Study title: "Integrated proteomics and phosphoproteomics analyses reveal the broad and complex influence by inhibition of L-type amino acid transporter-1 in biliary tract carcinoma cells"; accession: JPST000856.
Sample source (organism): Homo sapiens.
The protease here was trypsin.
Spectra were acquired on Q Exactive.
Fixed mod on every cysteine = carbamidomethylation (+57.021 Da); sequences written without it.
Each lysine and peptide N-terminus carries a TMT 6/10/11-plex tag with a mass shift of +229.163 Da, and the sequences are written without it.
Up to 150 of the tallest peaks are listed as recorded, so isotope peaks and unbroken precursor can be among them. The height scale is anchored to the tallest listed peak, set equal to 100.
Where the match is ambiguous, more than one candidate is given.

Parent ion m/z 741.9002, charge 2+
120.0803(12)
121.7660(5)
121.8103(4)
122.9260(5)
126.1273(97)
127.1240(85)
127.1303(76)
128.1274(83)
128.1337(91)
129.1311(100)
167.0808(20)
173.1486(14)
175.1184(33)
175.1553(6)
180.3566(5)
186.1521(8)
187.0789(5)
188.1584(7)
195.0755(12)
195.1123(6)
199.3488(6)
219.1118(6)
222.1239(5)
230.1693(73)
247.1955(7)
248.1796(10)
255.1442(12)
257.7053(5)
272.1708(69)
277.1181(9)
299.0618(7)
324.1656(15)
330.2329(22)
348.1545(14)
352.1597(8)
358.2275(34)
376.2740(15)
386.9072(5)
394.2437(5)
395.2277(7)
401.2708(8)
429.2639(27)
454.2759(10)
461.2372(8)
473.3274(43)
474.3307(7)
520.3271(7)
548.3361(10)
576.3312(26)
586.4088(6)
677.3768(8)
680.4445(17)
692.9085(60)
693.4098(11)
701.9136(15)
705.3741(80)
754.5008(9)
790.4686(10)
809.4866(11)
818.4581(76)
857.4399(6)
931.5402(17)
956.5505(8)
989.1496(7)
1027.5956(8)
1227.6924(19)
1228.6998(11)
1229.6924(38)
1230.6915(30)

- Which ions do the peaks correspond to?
  175.1184 y1+
272.1708 y2+
358.2275 b1+
429.2639 b2+
576.3312 b3+
705.3741 b4+
818.4581 b5+
931.5402 b6+
255.1442 y2-NH3+
454.2759 y4-H3PO4+
324.1656 y5-H2O++
680.4445 y6-H3PO4+
809.4866 y7-H3PO4+
956.5505 y8-H3PO4+
1027.5956 b7-NH3+
330.2329 a1+
401.2708 a2+
548.3361 a3+
677.3768 a4+
790.4686 a5+
692.9085 precursor-H3PO4++
219.1118 internal-AF
277.1181 internal-FE
348.1545 internal-AFE
461.2372 internal-AFEL
120.0803 imm(F)
230.1693 cleaved tag
126.1273 tag reporter
127.1240 tag reporter
127.1303 tag reporter
128.1274 tag reporter
128.1337 tag reporter
129.1311 tag reporter
693.4098 precursor-H3PO4++ M+1

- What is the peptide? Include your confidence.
  1) QAFELILS[Phospho]PR: very high, 99%

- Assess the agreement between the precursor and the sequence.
  The computed m/z is 741.8996; the error is therefore +0.8 ppm.

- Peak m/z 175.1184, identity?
  The peak at m/z 175.1184 is y1+: the last residue (R), charge 1+.

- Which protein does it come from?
  Stathmin (STMN1, P16949), residues 18 to 27.